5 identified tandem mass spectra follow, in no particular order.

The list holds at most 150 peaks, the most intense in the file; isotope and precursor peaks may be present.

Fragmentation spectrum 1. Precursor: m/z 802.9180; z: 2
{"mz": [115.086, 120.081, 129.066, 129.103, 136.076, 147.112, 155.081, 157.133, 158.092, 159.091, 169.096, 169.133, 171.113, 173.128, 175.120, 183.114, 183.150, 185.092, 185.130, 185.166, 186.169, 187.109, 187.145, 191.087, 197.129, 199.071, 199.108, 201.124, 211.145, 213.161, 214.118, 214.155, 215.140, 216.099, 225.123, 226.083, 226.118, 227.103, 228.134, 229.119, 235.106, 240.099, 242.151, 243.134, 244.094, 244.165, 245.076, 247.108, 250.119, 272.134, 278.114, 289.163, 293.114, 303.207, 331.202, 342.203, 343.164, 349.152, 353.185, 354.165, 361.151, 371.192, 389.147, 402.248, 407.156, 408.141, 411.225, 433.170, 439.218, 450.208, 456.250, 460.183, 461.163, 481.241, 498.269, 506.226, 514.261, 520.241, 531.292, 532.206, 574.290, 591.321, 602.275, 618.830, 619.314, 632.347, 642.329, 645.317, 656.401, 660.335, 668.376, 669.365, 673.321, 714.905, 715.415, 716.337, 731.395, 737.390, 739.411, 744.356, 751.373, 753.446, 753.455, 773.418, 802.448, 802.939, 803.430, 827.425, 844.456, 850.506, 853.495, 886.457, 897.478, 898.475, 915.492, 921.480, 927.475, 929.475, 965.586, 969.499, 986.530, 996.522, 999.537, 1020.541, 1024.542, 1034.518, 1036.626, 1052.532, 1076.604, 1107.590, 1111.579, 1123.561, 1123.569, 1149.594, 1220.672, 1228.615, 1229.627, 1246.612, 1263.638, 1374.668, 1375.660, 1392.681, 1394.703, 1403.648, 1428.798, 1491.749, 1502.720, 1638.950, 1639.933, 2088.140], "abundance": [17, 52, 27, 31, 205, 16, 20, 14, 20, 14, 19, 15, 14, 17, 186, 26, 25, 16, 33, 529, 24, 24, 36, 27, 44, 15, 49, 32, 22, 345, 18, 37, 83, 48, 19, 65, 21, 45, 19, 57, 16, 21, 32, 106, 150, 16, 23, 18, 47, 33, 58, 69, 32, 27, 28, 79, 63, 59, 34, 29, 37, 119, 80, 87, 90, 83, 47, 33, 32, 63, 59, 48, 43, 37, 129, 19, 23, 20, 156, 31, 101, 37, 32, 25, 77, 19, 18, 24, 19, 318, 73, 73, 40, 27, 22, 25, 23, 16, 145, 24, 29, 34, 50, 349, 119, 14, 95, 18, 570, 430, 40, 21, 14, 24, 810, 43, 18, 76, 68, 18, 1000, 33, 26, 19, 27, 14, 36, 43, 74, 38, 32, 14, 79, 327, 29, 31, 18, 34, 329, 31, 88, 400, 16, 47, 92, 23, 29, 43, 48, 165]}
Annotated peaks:
  175.120 y1 +R
  289.163 y2 +N
  402.248 y3 +I
  531.292 y4 +E
  660.335 y5 +E
  773.418 y6 +L
  844.456 y7 +A
  915.492 y8 +A
  986.530 y9 +A
  1149.594 y10 +Y
  1263.638 y11 +N
  1392.681 y12 +E
  1491.749 y13 +V
  213.161 b2 +LV
  342.203 b3 +E
  456.250 b4 +N
  619.314 b5 +Y
  158.092 y1-NH3
  272.134 y2-NH3
  514.261 y4-NH3
  642.329 y5-H2O
  827.425 y7-NH3
  897.478 y8-H2O
  898.475 y8-NH3
  969.499 y9-NH3
  1246.612 y11-NH3
  1374.668 y12-H2O
  1375.660 y12-NH3
  439.218 b4-NH3
  673.321 b6-NH3
  744.356 b7-NH3
  185.166 a2
  157.133 int AL-CO
  185.130 int AL
  201.124 int VE-CO
  214.118 int AAA
  215.140 int LE-CO
  216.099 int EN-CO
  225.123 int LE-H2O
  226.083 int EN-H2O
  228.134 int IN
  229.119 int VE
  243.134 int LE
  244.094 int EN
  250.119 int NY-CO
  278.114 int NY
  343.164 int VEN
  349.152 int NYA
  389.147 int ENY-H2O
  407.156 int ENY
  506.226 int VENY
  136.076 imm(Y)
  186.169 a2 M+1
Possible identities:
#1 LVENYAAALEEINR	very high
Precursor error: +0.5 ppm | Explained intensity: 64% | Order not fixed by the main ion series: none

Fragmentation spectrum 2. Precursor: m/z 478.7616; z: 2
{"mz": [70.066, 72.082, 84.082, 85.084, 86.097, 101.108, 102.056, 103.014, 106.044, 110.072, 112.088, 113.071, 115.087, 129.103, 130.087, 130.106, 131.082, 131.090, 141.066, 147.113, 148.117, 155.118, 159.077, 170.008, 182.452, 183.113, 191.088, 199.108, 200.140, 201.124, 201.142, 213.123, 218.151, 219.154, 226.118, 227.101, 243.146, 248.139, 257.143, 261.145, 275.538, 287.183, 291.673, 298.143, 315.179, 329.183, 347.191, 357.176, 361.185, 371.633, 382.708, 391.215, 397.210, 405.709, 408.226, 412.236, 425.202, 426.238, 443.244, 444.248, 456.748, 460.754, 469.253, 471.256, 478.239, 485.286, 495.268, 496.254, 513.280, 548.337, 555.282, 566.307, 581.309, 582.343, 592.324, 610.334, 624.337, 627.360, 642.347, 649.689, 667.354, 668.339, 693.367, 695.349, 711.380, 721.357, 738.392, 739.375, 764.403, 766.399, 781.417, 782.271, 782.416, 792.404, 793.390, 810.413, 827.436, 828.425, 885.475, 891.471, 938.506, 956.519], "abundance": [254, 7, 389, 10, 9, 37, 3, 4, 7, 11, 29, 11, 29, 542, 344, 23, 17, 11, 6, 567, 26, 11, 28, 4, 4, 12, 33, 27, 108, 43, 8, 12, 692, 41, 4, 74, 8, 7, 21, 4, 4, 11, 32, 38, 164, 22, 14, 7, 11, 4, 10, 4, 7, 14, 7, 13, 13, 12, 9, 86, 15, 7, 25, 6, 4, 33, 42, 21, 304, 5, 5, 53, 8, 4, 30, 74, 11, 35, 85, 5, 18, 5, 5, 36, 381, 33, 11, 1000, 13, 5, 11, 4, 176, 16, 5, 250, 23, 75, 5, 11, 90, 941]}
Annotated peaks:
  147.113 y1 +K
  218.151 y2 +A
  347.191 y3 +E
  444.248 y4 +P
  642.347 y6 +PT
  885.475 y8 +SR
  443.244 y8^2+
  159.077 b2 +AS
  315.179 b3 +R
  513.280 b5 +PT
  257.143 b5^2+
  610.334 b6 +P
  739.375 b7 +E
  810.413 b8 +A
  405.709 b8^2+
  129.103 y1-H2O
  130.087 y1-NH3
  200.140 y2-H2O
  201.124 y2-NH3
  329.183 y3-H2O
  426.238 y4-H2O
  624.337 y6-H2O
  781.417 y7-NH3
  391.215 y7-NH3^2+
  141.066 b2-H2O
  495.268 b5-H2O
  496.254 b5-NH3
  248.139 b5-H2O^2+
  592.324 b6-H2O
  361.185 b7-H2O^2+
  792.404 b8-H2O
  793.390 b8-NH3
  131.082 a2
  287.183 a3
  485.286 a5
  711.380 a7
  782.416 a8
  956.519 parent
  199.108 int PT
  227.101 int PE
  298.143 int PEA
  425.202 int PTPE
  70.066 imm(P)
  84.082 imm(K-NH3)
  101.108 imm(K)
  102.056 imm(E)
  112.088 imm(R-NH3)
  85.084 imm(K-NH3) M+1
  130.106 y1-H2O M+1
  131.090 y1-NH3 M+1
  148.117 y1 M+1
  201.142 y2-H2O M+1
  219.154 y2 M+1
Possible identities:
#1 ASRPTPEAK	very high
Precursor error: -0.0 ppm | Explained intensity: 90% | Order not fixed by the main ion series: P4-T5

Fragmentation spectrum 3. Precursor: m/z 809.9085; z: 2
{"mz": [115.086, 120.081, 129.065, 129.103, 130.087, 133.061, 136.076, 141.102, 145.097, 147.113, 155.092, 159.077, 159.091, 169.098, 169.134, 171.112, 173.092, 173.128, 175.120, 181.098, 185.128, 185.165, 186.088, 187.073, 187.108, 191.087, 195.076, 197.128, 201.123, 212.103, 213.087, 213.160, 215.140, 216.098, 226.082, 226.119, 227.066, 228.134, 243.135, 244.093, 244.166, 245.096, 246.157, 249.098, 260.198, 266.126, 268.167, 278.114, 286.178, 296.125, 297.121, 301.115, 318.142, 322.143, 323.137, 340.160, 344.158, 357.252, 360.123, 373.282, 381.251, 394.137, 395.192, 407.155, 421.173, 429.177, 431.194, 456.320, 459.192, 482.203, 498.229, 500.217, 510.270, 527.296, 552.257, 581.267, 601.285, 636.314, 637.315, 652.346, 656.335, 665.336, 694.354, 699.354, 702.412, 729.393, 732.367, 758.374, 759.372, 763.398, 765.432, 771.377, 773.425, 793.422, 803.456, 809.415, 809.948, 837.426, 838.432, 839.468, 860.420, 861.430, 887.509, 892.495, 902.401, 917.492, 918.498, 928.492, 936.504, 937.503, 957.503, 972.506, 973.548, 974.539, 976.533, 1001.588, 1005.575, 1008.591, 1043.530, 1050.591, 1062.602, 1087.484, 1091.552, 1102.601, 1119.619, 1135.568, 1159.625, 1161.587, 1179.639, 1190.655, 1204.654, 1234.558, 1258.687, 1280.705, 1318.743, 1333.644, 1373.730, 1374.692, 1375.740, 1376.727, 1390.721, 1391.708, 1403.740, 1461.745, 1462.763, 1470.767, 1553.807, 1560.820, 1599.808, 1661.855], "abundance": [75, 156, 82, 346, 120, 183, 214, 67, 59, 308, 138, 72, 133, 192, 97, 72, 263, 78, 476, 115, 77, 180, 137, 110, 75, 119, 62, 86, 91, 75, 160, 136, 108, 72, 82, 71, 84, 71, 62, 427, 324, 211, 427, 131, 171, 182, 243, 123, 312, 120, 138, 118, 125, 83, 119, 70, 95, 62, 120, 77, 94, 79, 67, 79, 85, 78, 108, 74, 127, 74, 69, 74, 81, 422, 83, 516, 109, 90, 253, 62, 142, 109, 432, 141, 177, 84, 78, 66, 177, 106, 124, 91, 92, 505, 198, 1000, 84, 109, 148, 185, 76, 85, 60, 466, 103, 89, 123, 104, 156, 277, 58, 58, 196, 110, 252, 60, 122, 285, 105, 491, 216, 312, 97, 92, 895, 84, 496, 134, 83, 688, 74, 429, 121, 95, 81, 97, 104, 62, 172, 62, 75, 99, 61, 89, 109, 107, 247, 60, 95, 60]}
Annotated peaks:
  175.120 y1 +R
  246.157 y2 +A
  581.267 y5 +GYD
  694.354 y6 +I
  793.422 y7 +V
  892.495 y8 +V
  1005.575 y9 +L
  1062.602 y10 +G
  1119.619 y11 +G
  1190.655 y12 +A
  1375.740 y14 +GQ
  244.093 b2 +DQ
  301.115 b3 +G
  429.177 b4 +Q
  500.217 b5 +A
  344.158 y3-NH3
  1102.601 y11-NH3
  226.082 b2-H2O
  227.066 b2-NH3
  482.203 b5-H2O
  216.098 a2
  186.088 int AGG
  228.134 int GGL
  407.155 int GYDA
  136.076 imm(Y)
Possible identities:
#1 DQGQAGGLVVIGYDAR	high
Precursor error: -5.3 ppm | Explained intensity: 27% | Order not fixed by the main ion series: D1-Q2, G12-D14

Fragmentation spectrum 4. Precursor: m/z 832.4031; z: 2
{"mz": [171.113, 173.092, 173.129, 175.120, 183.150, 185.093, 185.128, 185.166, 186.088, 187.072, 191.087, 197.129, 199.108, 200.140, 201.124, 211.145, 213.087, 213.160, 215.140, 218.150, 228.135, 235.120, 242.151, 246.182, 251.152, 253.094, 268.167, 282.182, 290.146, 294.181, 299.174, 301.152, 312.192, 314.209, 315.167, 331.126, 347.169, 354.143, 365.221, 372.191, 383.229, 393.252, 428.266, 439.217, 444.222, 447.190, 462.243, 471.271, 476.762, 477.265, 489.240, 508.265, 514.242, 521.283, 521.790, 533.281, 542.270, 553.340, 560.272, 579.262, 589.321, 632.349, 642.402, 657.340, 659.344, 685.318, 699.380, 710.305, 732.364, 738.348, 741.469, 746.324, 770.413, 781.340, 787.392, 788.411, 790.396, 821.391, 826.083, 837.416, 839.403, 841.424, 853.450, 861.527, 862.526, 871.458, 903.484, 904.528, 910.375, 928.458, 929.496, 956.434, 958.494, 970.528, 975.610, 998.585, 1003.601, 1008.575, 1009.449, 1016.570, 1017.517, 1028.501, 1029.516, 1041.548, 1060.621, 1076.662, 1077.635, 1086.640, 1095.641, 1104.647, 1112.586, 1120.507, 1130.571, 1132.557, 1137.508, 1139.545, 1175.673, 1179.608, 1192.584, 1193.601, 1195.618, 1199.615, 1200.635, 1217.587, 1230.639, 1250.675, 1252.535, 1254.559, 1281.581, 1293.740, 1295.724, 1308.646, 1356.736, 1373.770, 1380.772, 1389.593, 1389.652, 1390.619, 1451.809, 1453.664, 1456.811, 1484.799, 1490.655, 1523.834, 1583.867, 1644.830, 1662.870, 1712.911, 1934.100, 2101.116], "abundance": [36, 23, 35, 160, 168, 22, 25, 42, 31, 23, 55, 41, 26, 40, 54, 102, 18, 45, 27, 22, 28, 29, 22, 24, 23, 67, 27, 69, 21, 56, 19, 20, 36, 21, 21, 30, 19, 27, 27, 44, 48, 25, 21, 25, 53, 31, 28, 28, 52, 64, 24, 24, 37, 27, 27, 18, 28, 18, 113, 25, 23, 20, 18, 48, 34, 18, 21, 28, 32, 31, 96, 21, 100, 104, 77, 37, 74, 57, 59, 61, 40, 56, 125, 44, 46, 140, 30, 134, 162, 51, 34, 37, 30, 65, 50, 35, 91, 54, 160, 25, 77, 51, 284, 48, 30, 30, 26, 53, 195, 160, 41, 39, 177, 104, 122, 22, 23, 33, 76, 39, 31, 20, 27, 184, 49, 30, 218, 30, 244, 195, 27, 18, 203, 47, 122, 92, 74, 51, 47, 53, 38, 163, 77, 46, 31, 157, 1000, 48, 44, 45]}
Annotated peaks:
  175.120 y1 +R
  290.146 y2 +D
  1281.581 y10
  1453.664 y12 +AT
  211.145 b2 +PI
  282.182 b3 +A
  383.229 b4 +T
  871.458 b8
  1217.587 y10-CH4SO
  365.221 b4-H2O
  853.450 b8-H2O
  183.150 a2
Possible identities:
#1 PIATPEVYNEM(ox)LDR	high
Precursor error: -0.4 ppm | Explained intensity: 14% | Order not fixed by the main ion series: P1-I2, P5-Y8, N9-L12

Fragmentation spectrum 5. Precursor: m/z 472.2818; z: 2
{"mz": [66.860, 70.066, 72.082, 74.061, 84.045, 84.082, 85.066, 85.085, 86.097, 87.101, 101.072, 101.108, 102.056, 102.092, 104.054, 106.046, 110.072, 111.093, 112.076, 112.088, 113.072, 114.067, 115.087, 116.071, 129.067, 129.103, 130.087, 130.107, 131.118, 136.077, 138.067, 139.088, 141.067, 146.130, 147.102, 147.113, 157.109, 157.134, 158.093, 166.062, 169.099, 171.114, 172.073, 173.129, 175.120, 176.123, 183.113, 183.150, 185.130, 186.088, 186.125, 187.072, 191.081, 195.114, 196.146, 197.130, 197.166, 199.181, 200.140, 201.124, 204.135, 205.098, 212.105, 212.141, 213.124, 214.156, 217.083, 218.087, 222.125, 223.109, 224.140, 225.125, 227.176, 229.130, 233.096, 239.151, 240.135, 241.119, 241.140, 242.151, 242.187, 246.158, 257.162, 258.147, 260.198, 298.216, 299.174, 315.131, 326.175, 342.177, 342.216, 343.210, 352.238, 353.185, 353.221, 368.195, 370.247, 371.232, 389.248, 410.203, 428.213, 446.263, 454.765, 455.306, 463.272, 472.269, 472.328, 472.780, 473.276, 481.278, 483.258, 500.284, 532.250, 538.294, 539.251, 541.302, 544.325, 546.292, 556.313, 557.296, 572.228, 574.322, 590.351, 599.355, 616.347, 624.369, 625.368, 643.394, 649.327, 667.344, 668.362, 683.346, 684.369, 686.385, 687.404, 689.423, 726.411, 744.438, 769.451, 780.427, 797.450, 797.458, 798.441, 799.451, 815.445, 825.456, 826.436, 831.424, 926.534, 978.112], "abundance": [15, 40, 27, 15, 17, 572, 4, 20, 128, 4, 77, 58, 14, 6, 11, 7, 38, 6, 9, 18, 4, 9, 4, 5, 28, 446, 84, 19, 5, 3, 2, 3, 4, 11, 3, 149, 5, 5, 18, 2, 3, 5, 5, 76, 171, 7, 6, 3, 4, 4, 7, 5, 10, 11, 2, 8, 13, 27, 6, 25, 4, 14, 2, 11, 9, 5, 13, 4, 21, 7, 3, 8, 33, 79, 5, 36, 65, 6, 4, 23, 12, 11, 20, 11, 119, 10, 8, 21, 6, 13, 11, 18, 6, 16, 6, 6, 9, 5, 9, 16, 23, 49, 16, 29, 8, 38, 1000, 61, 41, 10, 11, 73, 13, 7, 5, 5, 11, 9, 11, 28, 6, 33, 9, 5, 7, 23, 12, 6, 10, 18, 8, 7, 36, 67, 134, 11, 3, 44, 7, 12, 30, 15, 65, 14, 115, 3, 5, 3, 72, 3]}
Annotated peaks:
  147.113 y1 +K
  260.198 y2 +L
  446.263 y4 +GE
  574.322 y5 +Q
  687.404 y6 +L
  257.162 b2 +KQ
  370.247 b3 +L
  684.369 b6 +QGE
  797.450 b7 +L
  129.103 y1-H2O
  130.087 y1-NH3
  242.187 y2-H2O
  371.232 y3-H2O
  556.313 y5-H2O
  557.296 y5-NH3
  798.441 y7-NH3
  239.151 b2-H2O
  240.135 b2-NH3
  352.238 b3-H2O
  353.221 b3-NH3
  481.278 b4-NH3
  667.344 b6-NH3
  780.427 b7-NH3
  101.108 a1
  299.174 int LQG
  315.131 int QGE
  428.213 int LQGE
  84.045 imm(E-H2O)
  84.082 imm(K-NH3)
  86.097 imm(L/I)
  101.072 imm(Q)
  102.056 imm(E)
  85.085 imm(K-NH3) M+1
  87.101 imm(L/I) M+1
  130.107 y1-H2O M+1
  241.140 b2-NH3 M+1
  799.451 y7-NH3 M+1
Possible identities:
#1 KQLQGELK	very high
Precursor error: -0.8 ppm | Explained intensity: 45% | Order not fixed by the main ion series: K1-Q2, G5-E6

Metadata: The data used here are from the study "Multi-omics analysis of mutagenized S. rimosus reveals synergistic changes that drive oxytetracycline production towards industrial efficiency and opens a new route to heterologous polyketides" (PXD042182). organism=Streptomyces rimosus subsp. rimosus. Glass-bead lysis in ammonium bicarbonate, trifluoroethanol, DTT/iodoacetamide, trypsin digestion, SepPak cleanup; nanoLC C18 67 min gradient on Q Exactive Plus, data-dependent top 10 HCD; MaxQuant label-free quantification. Proteolysis: trypsin. These are deconvoluted peaks, so an ion of higher charge, the precursor included, can appear at its 1+ m/z.